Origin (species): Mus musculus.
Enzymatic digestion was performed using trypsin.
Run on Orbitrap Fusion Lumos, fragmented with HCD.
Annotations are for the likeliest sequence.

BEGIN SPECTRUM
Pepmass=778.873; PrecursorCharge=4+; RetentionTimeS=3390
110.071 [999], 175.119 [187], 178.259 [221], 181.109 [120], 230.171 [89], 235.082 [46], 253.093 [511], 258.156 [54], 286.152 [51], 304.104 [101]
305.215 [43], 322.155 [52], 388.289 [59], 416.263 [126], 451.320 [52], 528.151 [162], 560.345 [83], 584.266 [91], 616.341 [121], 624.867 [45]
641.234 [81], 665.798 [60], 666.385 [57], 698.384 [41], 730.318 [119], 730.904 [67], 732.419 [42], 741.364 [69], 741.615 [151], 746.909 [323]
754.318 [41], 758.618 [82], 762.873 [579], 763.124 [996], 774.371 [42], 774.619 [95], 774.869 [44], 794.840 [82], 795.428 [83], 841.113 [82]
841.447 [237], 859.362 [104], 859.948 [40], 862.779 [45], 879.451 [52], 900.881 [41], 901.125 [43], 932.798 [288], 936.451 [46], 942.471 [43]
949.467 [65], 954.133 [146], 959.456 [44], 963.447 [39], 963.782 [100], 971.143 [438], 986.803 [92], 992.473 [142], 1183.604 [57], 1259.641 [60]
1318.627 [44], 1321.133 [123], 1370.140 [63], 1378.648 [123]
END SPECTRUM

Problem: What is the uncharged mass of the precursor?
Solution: Using (m/z − 1.00728) × 4, the mass is 3111.463 Da.

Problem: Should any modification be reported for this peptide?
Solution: Yes, it carries carbamidomethylation on C3, oxidation on M14 and a TMTpro tag on K17.

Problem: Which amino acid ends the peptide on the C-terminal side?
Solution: Arginine, written R.

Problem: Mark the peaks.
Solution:
110.071  imm H
763.124  precursor-CH4SO⁴⁺ isotope
762.873  precursor-CH4SO⁴⁺
253.093  b2
175.119  y1
528.151  b4
954.133  y20³⁺
992.473  y21³⁺
416.263  y3
616.341  y5
730.318  b11²⁺
859.362  b13²⁺
774.619  precursor-NH3⁴⁺
584.266  b9²⁺
560.345  y7²⁺
794.840  b12²⁺
641.234  b5
665.798  b10²⁺
666.385  y9-CH4SO²⁺
286.152  y2-NH3
235.082  b2-H2O
624.867  y8²⁺
774.869  precursor-NH3⁴⁺ isotope
305.215  intact tag
774.371  precursor-H2O⁴⁺
698.384  y9²⁺
754.318  b6

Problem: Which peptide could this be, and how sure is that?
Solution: HDC[+57.0215]DLLREQYEEEM[+15.9949]EAK[+304.2071]AELQR (99%)

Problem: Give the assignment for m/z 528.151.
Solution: The signal at m/z 528.151 corresponds to b4, namely the first 4 residues (HDCD), charge 1+.

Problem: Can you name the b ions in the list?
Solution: b2, b4, b5, b6, b9, b10, b11, b12 and b13.

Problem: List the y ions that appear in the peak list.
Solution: y1, y3, y5, y7, y8, y9, y20 and y21.

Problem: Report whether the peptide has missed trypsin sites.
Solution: The sequence shows 2: after R7 and K17.